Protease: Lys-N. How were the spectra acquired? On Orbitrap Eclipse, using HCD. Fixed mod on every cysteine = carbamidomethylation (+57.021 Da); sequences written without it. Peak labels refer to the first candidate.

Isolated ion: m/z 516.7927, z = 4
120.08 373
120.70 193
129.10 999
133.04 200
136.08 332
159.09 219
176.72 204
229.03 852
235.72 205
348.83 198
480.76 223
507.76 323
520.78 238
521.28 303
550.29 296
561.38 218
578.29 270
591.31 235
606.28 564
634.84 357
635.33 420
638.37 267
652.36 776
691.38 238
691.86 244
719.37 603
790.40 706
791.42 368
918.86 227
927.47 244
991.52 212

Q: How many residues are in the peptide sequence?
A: The peptide is 19 residues long.

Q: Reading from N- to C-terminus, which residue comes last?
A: Residue: aspartate (D).

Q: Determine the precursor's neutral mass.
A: In daltons, 2063.142, from (m/z − 1.00728) × 4.

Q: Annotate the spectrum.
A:
mz,ion
606.28,y6
719.37,y7 +L
790.40,y8 +A
927.47,y9 +H
520.78,y10++ +L
578.29,y11++ +D
634.84,y12++ +L
691.38,y13++ +L
129.10,b2++ +KK
521.28,y10++ 13C
635.33,y12++ 13C

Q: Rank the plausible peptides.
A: KKLNQALLDLHALGSARTD
Match confidence: 99%
Runners-up: none